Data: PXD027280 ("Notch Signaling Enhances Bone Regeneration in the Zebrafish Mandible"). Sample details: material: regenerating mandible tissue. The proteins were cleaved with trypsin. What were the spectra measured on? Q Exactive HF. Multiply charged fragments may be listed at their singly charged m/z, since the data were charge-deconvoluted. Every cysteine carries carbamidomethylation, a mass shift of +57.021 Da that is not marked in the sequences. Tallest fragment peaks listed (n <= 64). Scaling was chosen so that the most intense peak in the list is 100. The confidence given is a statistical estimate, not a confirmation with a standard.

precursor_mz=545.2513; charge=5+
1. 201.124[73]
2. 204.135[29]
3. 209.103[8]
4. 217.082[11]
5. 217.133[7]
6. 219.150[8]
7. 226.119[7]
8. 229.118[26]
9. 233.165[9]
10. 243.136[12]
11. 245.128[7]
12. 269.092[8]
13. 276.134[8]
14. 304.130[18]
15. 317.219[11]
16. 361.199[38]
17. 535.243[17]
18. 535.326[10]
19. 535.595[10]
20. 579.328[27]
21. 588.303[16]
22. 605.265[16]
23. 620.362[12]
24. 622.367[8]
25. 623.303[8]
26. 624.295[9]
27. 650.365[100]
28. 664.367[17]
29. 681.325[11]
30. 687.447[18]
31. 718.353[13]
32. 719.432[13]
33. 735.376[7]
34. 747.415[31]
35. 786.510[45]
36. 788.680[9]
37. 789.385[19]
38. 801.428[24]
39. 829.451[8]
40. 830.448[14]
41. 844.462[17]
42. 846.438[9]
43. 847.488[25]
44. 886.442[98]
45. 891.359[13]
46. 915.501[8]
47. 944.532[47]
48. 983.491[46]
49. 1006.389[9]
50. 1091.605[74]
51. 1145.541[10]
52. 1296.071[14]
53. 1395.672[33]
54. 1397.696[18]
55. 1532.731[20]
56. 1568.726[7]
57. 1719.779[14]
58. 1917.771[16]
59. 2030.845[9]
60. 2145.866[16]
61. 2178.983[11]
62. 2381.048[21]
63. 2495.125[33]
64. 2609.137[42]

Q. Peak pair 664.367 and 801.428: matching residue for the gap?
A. Observed 137.061, residue mass 137.059, matched to histidine (H).

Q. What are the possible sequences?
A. LDLSDHAHDDAHGFQFDHEAFLGK
Assignment confidence: confident
Also possible: none

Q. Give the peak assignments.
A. 204.14: y2; 317.22: y3; 535.33: y5; 664.37: y6; 801.43: y7; 1395.67: y12; 1532.73: y13; 2178.98: y19; 2381.05: y21; 2609.14: y23; 229.12: b2; 681.33: b6; 1296.07: y23-H2O++; 201.12: a2

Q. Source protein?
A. Reticulocalbin 3, EF-hand calcium binding domain (rcn3, Q6IQR6), residues 30 to 53.

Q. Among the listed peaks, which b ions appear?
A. b2 and b6.

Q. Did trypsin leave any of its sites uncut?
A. None.